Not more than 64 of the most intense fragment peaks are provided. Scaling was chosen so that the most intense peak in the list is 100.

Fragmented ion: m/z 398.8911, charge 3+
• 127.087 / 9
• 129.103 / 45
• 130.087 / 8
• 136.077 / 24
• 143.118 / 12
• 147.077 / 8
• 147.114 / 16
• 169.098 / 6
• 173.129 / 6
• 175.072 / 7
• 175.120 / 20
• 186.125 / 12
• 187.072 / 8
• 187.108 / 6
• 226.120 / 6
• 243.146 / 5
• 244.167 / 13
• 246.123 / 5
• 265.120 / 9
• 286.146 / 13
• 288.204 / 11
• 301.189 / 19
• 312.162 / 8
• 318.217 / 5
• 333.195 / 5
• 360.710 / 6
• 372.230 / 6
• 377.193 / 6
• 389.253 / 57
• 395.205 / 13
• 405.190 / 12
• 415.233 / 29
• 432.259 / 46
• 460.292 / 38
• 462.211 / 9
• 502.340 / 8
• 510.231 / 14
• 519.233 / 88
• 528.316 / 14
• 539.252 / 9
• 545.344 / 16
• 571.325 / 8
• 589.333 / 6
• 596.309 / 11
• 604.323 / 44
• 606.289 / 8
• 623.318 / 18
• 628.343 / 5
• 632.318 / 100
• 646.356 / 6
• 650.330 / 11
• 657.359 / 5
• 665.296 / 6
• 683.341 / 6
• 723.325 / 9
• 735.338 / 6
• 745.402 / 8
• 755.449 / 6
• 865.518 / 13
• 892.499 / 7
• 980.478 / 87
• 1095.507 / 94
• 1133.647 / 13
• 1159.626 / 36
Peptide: EGVHGGLINK[+43.0058]K
ID confidence: 90%
Alternatives: none
PTMs: carbamylation on K10
Elemental formula: C51H87N17O16
Theoretical neutral mass: 1193.6517 Da
Mass error: -0.2 ppm
Backbone bonds with an ion: 5 of 10
Protein's organism: Homo sapiens
Neutral mass: 1193.651 Da
Residues the ladder does not order: E1-G2, V3-L7
Explained peaks:
632.318 → b7-H2O
519.233 → b6-H2O
432.259 → y3
129.103 → y1-H2O
415.233 → y3-NH3
301.189 → y2-NH3
147.114 → y1
545.344 → y4
528.316 → y4-NH3
405.190 → b4-H2O
650.330 → b7
462.211 → b5-H2O
187.072 → b2
745.402 → b8-H2O
130.087 → y1-NH3
892.499 → y8-NH3
755.449 → y7-NH3
318.217 → y2

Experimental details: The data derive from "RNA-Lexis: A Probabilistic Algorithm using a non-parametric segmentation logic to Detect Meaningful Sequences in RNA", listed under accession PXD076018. Source species: Homo sapiens. enzyme=trypsin. Data acquired on Orbitrap Exploris 480. Where isotope peaks gave a fragment's charge, it was converted to its singly charged m/z.